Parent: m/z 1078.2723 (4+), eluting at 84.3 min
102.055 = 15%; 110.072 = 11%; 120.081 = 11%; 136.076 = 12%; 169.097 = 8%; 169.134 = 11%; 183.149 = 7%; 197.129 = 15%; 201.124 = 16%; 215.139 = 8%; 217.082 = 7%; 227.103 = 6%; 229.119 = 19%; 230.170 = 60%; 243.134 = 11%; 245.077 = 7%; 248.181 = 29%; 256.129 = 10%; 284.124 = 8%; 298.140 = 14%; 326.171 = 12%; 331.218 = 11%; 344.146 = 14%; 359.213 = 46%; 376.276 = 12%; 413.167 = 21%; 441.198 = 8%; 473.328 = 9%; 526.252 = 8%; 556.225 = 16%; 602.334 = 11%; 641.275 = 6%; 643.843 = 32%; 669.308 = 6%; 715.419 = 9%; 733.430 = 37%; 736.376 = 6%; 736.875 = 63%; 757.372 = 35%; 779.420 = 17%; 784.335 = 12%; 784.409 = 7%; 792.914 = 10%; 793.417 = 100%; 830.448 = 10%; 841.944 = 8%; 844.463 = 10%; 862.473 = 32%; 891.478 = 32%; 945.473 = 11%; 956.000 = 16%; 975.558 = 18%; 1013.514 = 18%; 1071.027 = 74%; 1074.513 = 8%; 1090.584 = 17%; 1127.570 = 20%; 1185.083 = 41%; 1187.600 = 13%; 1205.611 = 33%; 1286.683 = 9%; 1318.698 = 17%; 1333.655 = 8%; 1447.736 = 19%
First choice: [TMT6plex]-EPWDGK[TMT6plex]DGELPVEDDIDLS[Phospho]DVELDDLEK[TMT6plex]DEL
Assignment confidence: 99%
Modified residues: a TMT 6/10/11-plex tag on the N-terminus, a TMT 6/10/11-plex tag on K6, phosphorylation on S19 and a TMT 6/10/11-plex tag on K28
Monoisotopic mass: 4309.0547 Da
Error: +1.3 ppm
Cleavages seen: 19 of 30
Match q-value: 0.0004
Explained peaks:
733.43 → y4
862.47 → y5
975.56 → y6
1090.58 → y7
1205.61 → y8
1318.70 → y9
1447.74 → y10
359.21 → b1
757.37 → b4
1286.68 → b7
643.84 → b7²⁺
736.88 → b9²⁺
793.42 → b10²⁺
841.94 → b11²⁺
891.48 → b12²⁺
956.00 → b13²⁺
1013.51 → b14²⁺
1071.03 → b15²⁺
1127.57 → b16²⁺
1185.08 → b17²⁺
243.13 → y2-H2O
715.42 → y4-H2O
844.46 → y5-H2O
1187.60 → y8-H2O
784.41 → b10-H2O²⁺
1333.66 → b20-H3PO4²⁺
331.22 → a1
169.13 → PV-CO internal
197.13 → PV internal
201.12 → VE-CO internal
217.08 → ED-CO internal
229.12 → VE internal
245.08 → ED internal
326.17 → PVE internal
344.15 → VED internal
441.20 → PVED internal
556.23 → PVEDD internal
602.33 → EK[TMT6plex]D internal
669.31 → PVEDDI internal
102.06 → immonium E
230.17 → cleaved tag

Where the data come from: The sample was prepared from Mus musculus. Conditions of this sample: method: TMT labelled, phosphopeptide enrichment, LC-MS/MS. Cleavage enzyme: trypsin. Ions fragmented via HCD.